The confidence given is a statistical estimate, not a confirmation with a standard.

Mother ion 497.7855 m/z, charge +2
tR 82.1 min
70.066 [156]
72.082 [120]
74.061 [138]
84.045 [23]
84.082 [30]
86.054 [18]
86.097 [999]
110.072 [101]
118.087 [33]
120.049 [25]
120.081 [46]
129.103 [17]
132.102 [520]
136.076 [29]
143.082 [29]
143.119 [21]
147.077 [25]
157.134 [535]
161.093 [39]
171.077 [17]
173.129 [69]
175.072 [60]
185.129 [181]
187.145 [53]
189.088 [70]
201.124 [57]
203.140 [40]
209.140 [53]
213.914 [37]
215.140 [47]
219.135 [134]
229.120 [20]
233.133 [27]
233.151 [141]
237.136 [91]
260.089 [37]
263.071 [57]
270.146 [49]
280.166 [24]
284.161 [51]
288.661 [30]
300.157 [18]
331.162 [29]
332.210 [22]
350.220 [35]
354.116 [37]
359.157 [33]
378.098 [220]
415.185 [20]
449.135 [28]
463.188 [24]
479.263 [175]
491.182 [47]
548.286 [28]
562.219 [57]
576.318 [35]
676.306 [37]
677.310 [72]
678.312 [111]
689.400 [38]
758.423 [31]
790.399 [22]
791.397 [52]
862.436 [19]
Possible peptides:
- HVLEPLSSL [confident, 99%]
Modified residues: none
Formula: C45H75N11O14
Calculated monoisotopic mass: 993.5495 Da
Bonds covered: 7 of 8
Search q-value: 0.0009
Protein match: Diphthine methyltransferase (DPH7, Q9BTV6)
Protein's organism: Homo sapiens
Stretches of unproven order: H1-V2
Assignments: 132.102 y1, 219.135 y2, 237.136 b2, 350.220 b3, 479.263 b4, 576.318 b5, 288.661 b5++, 689.400 b6, 201.124 y2-H2O, 332.210 b3-H2O, 209.140 a2, 147.077 int SS-CO, 175.072 int SS, 70.066 immonium P, 72.082 immonium V, 84.045 immonium E-H2O, 86.097 immonium L/I, 110.072 immonium H

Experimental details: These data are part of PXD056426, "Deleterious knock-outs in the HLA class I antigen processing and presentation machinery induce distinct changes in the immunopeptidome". Sample from Homo sapiens. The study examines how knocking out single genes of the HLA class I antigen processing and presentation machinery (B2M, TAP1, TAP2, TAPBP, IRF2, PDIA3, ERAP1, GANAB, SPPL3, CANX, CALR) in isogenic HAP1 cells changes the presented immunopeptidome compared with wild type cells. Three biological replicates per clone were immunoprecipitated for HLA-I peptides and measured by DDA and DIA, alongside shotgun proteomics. Experimental condition: strain: HAP1; material: cultured cells; extract: HLA class I immunopeptides (W6/32 immunoprecipitation). Sample preparation did not include digestion with a protease. Data were collected with HCD fragmentation on Q Exactive HF.